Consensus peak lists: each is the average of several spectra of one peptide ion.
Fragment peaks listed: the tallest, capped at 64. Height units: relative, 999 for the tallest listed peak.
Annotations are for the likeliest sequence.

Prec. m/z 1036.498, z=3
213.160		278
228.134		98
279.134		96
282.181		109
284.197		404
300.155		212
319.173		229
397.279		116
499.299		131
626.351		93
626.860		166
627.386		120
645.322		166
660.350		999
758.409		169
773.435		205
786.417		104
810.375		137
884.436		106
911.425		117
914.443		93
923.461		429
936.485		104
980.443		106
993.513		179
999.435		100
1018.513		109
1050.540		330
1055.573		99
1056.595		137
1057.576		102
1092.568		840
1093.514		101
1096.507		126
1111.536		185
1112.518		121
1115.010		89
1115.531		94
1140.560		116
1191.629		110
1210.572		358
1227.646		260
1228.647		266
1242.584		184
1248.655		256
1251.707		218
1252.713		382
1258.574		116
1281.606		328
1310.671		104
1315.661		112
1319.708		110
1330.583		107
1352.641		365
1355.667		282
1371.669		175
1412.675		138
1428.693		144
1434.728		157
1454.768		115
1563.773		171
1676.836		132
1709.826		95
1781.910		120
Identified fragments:
319.173 y3
660.350 y6
773.435 y7
936.485 y8
993.513 y9
1050.540 y10
1210.572 y11
1281.606 y12
1352.641 y13
810.375 b9
911.425 b10
1111.536 b12
1242.584 b13
1355.667 b14
1412.675 b15
1140.560 y22-H2O++
980.443 b11-H2O
1093.514 b12-H2O
Putative IDs:
* HSTGGVGDVTSLMLGPM(ox)VAAC(cam)GGYIPMISGR (confidence 75%)
* HSTGGVGDVTSLM(ox)LGPMVAAC(cam)GGYIPMISGR (confidence 25%)
Protein's organism: Escherichia coli

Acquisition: Origin (species): Escherichia coli. Fragmentation used: HCD.